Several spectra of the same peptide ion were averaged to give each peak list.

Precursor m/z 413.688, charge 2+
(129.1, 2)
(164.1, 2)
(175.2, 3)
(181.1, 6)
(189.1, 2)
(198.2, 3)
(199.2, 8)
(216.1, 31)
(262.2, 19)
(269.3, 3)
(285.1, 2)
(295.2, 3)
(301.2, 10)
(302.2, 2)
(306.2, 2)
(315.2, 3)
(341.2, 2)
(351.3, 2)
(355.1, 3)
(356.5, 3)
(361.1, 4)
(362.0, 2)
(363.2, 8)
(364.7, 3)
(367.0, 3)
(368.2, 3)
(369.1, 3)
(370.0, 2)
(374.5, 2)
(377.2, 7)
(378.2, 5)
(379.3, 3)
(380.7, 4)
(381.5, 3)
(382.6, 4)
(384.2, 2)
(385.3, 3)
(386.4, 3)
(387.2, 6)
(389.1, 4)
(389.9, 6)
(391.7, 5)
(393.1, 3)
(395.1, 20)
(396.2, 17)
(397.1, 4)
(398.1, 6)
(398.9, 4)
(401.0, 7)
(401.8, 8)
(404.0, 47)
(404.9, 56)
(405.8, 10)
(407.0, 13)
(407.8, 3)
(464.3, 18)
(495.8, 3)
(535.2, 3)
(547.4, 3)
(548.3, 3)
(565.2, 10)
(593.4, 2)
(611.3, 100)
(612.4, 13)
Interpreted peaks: [(175.2, "y1"), (262.2, "y2"), (377.2, "y3"), (464.3, "y4"), (611.3, "y5"), (216.1, "b2"), (363.2, "b3"), (565.2, "b5"), (198.2, "b2-H2O"), (199.2, "b2-NH3"), (404.9, "prec-H2O 2+"), (612.4, "y5 iso1")]
Shortlist:
1. SQFSDSR 99%
Elemental formula: C33H51N11O14; Calculated monoisotopic mass: 825.3617 Da; Intensity explained: 50%; Organism: Schizosaccharomyces pombe; Stretches of unproven order: S1-Q2

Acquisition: Organism of origin: Schizosaccharomyces pombe. Ions fragmented via CID. Fragments were measured at unit resolution, so match them within 0.5 m/z.